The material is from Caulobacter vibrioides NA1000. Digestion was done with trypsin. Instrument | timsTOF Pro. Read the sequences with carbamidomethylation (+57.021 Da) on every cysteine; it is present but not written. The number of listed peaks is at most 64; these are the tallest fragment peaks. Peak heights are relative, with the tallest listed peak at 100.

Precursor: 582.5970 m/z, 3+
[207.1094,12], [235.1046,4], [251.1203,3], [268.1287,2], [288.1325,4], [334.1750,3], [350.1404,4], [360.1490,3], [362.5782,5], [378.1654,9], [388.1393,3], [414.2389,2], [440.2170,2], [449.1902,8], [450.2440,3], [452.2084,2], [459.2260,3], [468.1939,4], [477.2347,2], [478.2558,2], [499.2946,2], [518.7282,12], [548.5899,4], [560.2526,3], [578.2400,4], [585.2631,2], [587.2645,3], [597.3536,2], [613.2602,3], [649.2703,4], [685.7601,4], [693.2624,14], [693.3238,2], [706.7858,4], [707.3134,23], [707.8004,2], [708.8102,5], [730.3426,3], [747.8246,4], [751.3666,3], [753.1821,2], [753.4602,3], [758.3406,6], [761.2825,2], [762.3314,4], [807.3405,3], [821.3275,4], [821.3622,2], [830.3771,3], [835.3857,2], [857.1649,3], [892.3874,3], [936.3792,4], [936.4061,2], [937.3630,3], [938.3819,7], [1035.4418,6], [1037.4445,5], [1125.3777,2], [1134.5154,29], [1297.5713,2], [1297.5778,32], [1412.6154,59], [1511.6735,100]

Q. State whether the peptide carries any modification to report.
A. Negative.

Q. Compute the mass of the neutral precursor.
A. By the relation M = (m/z − 1.00728) × 3, M is 1744.769 Da.

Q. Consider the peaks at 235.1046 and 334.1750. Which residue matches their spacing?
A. For a gap of 99.0704, the match is valine (V), with residue mass 99.0684.

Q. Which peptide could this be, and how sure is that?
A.
#1 SFVDYVVDKDECNR [firm, 99%]

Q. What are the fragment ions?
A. a2 at 207.1094, b2 at 235.1046, b3 at 334.1750, int. VDY at 378.1654, y3 at 449.1902, int. VDYV at 477.2347, y4 at 578.2400, y5 at 693.2624, b6-H2O at 693.3238, y12-NH3^2 at 747.8246, y6 at 821.3622, y7 at 936.3792, y8 at 1035.4418, y9 at 1134.5154, b11 at 1297.5778, y11 at 1412.6154, y12 at 1511.6735

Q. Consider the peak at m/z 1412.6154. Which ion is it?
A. The ion y11 accounts for m/z 1412.6154: the last 11 residues (DYVVDKDECNR), charge 1+.

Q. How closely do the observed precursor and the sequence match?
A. Compared with the calculated m/z (582.5982), the error amounts to -2.0 ppm.

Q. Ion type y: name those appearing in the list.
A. y3, y4, y5, y6, y7, y8, y9, y11 and y12.